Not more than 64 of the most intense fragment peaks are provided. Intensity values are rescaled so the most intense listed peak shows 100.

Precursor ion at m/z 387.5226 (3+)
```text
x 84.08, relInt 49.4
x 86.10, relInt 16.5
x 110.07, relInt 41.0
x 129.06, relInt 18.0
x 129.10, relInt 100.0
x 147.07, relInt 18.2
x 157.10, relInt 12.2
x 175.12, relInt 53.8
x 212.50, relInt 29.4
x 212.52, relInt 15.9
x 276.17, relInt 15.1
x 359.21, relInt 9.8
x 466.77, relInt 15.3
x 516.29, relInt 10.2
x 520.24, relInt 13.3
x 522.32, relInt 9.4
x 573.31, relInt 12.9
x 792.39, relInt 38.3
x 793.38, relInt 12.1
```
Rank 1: VGDPSGKDETR [secure]
Modified residues: none
Mass error: -0.8 ppm
Intensity explained: 57%
Bond coverage: 5 of 10
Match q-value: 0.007
Protein: Tyrosine--tRNA ligase (tyrS, N0B8X8)
Measured neutral mass: 1159.546 Da
Residues the ladder does not order: V1-G2, D3-P4, S5-K7, D8-E9
Peaks accounted for:
- imm. K-NH3, 84.08
- a2, 129.10
- b2, 157.10
- y1, 175.12
- y2, 276.17
- y4, 520.24
- y7, 792.39

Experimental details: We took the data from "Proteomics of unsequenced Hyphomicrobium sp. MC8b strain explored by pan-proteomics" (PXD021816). Sampled organism(s): Hyphomicrobium sp. MC8b. Recorded for this sample: strain: MC8b; material: cells; medium: mineral minimal medium; time: exponential phase; genome: PRJEB40967. The digestion used trypsin. MS/MS acquired on Q Exactive HF.